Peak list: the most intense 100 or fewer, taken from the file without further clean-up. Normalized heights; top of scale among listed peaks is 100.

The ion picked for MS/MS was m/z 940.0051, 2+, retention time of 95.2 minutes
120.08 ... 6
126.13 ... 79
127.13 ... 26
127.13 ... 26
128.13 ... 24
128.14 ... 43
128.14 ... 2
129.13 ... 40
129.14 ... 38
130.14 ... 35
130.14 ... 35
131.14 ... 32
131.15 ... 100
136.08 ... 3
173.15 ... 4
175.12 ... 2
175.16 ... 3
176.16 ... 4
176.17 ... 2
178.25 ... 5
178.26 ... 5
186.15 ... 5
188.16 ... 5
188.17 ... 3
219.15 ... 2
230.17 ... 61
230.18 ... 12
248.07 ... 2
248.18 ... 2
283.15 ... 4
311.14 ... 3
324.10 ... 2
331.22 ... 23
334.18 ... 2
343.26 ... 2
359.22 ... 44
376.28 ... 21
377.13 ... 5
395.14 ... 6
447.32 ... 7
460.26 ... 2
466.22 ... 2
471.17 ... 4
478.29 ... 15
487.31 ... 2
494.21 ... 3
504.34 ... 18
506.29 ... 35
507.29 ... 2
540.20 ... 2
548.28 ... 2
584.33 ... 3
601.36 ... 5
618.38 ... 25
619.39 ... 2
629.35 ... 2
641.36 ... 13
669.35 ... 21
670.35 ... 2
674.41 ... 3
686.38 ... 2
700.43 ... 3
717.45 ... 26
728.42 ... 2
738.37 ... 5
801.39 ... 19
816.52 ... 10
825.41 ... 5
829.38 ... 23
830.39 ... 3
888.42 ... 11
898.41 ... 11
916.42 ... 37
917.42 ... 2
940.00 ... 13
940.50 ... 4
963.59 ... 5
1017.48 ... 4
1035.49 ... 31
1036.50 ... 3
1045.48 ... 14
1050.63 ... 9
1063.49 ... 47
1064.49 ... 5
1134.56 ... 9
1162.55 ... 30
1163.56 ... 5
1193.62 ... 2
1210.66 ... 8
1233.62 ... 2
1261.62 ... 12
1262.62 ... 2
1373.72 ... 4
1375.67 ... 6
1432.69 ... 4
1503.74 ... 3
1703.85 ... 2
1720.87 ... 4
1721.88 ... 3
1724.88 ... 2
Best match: [TMT6plex]-EFYC[Carbamidomethyl]SFVVNGAK[TMT6plex], very strong
PTMs: a TMT 6/10/11-plex tag on the N-terminus, carbamidomethylation on C4 and a TMT 6/10/11-plex tag on K12
Formula: C81[13C]8H133N17[15N]2O23S
Monoisotopic mass: 1877.9752 Da
Explained intensity: 92%
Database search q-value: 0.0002
Peak identities: 376.28 y1+ +K[TMT6plex], 447.32 y2+ +A, 504.34 y3+ +G, 618.38 y4+ +N, 717.45 y5+ +V, 816.52 y6+ +V, 963.59 y7+ +F, 1050.63 y8+ +S, 1210.66 y9+ +C[Carbamidomethyl], 1373.72 y10+ +Y, 359.22 b1+ +[TMT6plex]-E, 506.29 b2+ +F, 669.35 b3+ +Y, 829.38 b4+ +C[Carbamidomethyl], 916.42 b5+ +S, 1063.49 b6+ +F, 1162.55 b7+ +V, 1261.62 b8+ +V, 1375.67 b9+ +N, 1432.69 b10+ +G, 1503.74 b11+ +A, 487.31 y3-NH3+, 601.36 y4-NH3+, 700.43 y5-NH3+, 1193.62 y9-NH3+, 898.41 b5-H2O+, 1045.48 b6-H2O+, 331.22 a1+, 478.29 a2+, 641.36 a3+, 801.39 a4+, 888.42 a5+, 1035.49 a6+, 1134.56 a7+, 1233.62 a8+, 940.00 p++, 248.07 int C[Carbamidomethyl]S, 283.15 int FY-CO, 311.14 int FY, 324.10 int YC[Carbamidomethyl], 334.18 int SFV, 377.13 int C[Carbamidomethyl]SF-H2O, 395.14 int C[Carbamidomethyl]SF, 460.26 int FVVN, 471.17 int FYC[Carbamidomethyl], 494.21 int C[Carbamidomethyl]SFV, 120.08 imm(F), 136.08 imm(Y), 230.17 whole tag, 126.13 reporter ion, 127.13 reporter ion, 127.13 reporter ion, 128.13 reporter ion, 128.14 reporter ion, 128.14 reporter ion, 129.13 reporter ion, 129.14 reporter ion, 130.14 reporter ion, 130.14 reporter ion, 131.14 reporter ion, 131.15 reporter ion, 507.29 b2+ isotope, 619.39 y4+ isotope, 670.35 b3+ isotope, 830.39 b4+ isotope, 917.42 b5+ isotope, 940.50 p++ isotope, 1036.50 a6+ isotope, 1064.49 b6+ isotope, 1163.56 b7+ isotope, 1262.62 b8+ isotope

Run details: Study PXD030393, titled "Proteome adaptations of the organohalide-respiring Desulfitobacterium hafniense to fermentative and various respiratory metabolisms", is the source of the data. The sample was prepared from Desulfitobacterium hafniense DCB-2. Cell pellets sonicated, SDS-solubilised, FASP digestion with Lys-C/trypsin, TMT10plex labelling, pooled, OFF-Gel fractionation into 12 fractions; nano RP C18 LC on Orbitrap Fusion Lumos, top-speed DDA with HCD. Conditions of this sample: strain: DCB-2; material: cells; extract: OFF-Gel peptide fraction; fraction: 07. Enzymatic digestion was performed using trypsin. MS instrument: Orbitrap Fusion Lumos | fragmentation: HCD.